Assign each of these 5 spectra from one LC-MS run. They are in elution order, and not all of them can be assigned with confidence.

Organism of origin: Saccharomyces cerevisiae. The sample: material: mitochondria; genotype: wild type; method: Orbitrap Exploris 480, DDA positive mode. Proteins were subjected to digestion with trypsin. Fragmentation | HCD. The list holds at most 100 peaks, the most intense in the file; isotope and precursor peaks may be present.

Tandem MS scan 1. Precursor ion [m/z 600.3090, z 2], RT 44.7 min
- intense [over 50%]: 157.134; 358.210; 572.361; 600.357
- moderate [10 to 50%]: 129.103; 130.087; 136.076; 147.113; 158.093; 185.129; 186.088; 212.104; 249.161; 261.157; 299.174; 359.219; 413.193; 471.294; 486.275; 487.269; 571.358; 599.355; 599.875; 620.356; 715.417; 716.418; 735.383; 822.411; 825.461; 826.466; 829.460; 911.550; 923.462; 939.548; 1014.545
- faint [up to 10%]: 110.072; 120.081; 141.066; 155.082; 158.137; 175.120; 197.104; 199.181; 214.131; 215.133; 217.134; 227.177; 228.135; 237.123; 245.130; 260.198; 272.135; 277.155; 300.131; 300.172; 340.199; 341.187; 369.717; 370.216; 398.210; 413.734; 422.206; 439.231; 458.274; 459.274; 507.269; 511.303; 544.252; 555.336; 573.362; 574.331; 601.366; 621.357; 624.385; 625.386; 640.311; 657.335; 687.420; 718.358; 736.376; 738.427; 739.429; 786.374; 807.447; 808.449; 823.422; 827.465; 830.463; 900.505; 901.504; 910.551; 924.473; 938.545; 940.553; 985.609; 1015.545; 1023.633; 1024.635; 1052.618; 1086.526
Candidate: LYTSN(deam)LQGFR, very strong, 98%
Calculated monoisotopic mass: 1198.5982 Da
Annotated peaks: 136.076 imm(Y), 923.462 y8, 249.161 a2, 620.356 y5, 822.411 y7, 158.093 y1-NH3, 735.383 y6, 120.081 imm(F), 924.473 y8 iso1, 175.120 y1, 277.155 b2, 823.422 y7 iso1, 507.269 y4, 718.358 y6-NH3, 1086.526 y9, 621.357 y5 iso1

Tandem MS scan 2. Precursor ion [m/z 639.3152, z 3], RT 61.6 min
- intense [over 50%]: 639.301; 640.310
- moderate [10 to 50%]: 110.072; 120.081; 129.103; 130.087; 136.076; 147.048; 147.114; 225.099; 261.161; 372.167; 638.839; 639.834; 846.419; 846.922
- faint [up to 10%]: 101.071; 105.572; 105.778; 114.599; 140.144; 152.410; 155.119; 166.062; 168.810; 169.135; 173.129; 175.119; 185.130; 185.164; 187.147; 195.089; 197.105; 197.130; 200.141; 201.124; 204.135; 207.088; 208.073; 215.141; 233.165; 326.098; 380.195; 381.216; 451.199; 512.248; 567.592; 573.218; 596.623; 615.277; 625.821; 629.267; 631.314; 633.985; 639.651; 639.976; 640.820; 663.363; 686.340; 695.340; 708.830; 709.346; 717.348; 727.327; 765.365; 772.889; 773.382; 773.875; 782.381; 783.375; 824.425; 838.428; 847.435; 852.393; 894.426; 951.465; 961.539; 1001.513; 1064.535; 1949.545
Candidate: SHFLFTSDNGLITIAGGK with a calcium ion in place of two protons (+37.947 Da) (unlocalised), weak, 40%
Annotated peaks: 225.099 b2, 120.081 imm(F), 846.419 y16^2, 129.103 y1-H2O, 846.922 y16^2 iso1, 147.114 y1, 110.072 imm(H), 130.087 y1-NH3, 372.167 b3, 261.161 y3, 197.105 a2, 772.889 y15^2, 204.135 y2, 727.327 b13-H2O^2, 629.267 b11^2, 207.088 b2-H2O

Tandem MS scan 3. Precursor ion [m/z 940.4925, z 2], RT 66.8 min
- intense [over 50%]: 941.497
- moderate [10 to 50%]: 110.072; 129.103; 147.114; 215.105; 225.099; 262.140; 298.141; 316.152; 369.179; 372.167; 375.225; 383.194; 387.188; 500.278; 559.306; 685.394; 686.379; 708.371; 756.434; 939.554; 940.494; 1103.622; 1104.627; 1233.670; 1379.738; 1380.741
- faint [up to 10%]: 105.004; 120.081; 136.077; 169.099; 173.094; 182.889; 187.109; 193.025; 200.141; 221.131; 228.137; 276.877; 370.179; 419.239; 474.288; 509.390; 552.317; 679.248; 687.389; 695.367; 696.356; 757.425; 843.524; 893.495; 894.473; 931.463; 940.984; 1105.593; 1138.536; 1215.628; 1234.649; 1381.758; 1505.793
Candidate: DVTAIFEPLHAPNVIDK picked at isotope +1, moderate, 75%
Annotated peaks: 369.179 b4-H2O, 387.188 b4, 1103.622 y10, 1104.627 y10 iso1, 685.394 y6, 298.141 b3-H2O, 1379.738 y12, 316.152 b3, 215.105 b2, 1380.741 y12 iso1, 147.114 y1, 375.225 y3, 756.434 y7, 262.140 y2, 129.103 y1-H2O, 500.278 b5, 110.072 imm(H), 120.081 imm(F), 893.495 y8, 370.179 b4-H2O iso1, 1105.593 b10-H2O, 187.109 a2, 474.288 y4, 1215.628 y11-NH3, 552.317 y10^2, 169.099 int. AP, 173.094 int. TA, 419.239 int. PLHA

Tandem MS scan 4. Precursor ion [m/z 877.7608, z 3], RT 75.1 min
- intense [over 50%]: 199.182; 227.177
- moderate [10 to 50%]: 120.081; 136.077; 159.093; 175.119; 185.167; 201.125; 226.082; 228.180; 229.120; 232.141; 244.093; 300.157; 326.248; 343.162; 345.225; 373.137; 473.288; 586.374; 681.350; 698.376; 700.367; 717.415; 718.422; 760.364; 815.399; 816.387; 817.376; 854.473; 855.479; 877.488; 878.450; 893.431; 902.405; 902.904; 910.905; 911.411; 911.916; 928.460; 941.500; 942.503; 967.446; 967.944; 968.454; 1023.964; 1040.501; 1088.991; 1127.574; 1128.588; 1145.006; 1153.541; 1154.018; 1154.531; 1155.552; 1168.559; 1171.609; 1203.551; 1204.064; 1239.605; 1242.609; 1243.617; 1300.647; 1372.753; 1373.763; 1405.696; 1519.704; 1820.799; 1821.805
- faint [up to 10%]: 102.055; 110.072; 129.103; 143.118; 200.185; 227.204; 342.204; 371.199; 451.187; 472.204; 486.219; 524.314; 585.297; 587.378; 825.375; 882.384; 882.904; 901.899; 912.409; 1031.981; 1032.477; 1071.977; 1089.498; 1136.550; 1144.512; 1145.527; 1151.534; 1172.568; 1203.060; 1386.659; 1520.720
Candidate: ILVENEIGDENYDWSHMLQIGR, very strong, 99%
Calculated monoisotopic mass: 2630.2435 Da
Annotated peaks: 227.177 b2, 199.182 a2, 910.905 y15^2, 911.411 y15^2 iso1, 941.500 y8, 700.367 y6-NH3, 854.473 y7, 232.141 y2, 1127.574 y9, 967.944 y16^2 iso1, 244.093 int. EN, 345.225 y3, 967.446 y16^2, 717.415 y6, 911.916 y15^2 iso2, 136.077 imm(Y), 229.120 int. VE, 473.288 y4, 201.125 int. VE-CO, 1242.609 y10, 968.454 y16^2 iso2, 586.374 y5, 1243.617 y10 iso1, 1088.991 y18^2, 1203.551 y20^2 iso1, 1145.006 y19-NH3^2, 942.503 y8 iso1, 326.248 b3, 159.093 imm(W), 902.405 y15-NH3^2, 373.137 int. ENE, 228.180 b2 iso1, 902.904 y15-NH3^2 iso1, 226.082 int. EN-H2O, 175.119 y1, 343.162 int. VEN, 681.350 b6-NH3, 300.157 int. EIG, 855.479 y7 iso1, 1821.805 y15 iso1, 1405.696 y11, 1820.799 y15, 698.376 b6, 1519.704 y12, 760.364 y12^2, 718.422 y6 iso1, 472.204 int. VENE, 882.384 y14^2, 1031.981 y17^2, 102.055 imm(E), 110.072 imm(H), 200.185 a2 iso1, 342.204 int. LVE, 1144.512 y19-H2O^2, 587.378 y5 iso1, 1203.060 y20^2, 901.899 y15-H2O^2, 1520.720 y12 iso1, 1089.498 y18^2 iso1, 486.219 int. ENEI, 1032.477 y17^2 iso1

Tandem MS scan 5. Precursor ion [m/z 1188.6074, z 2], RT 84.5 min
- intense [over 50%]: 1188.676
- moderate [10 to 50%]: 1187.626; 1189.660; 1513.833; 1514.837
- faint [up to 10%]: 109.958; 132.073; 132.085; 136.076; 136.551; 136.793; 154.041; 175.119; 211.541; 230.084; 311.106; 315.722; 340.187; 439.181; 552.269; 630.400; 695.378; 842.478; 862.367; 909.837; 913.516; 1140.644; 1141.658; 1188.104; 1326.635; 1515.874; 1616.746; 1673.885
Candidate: YM(ox)PDPELPYINLAPDVISGVR picked at isotope +1, strong, 90%
Calculated monoisotopic mass: 2374.1879 Da
Annotated peaks: 1513.833 y14, 1514.837 y14 iso1, 842.478 y8, 311.106 b2, 862.367 b7, 552.269 int. PDPEL, 439.181 int. PDPE, 1140.644 y11, 136.076 imm(Y), 340.187 int. PEL, 630.400 y6, 913.516 y9, 175.119 y1, 1188.104 parent^2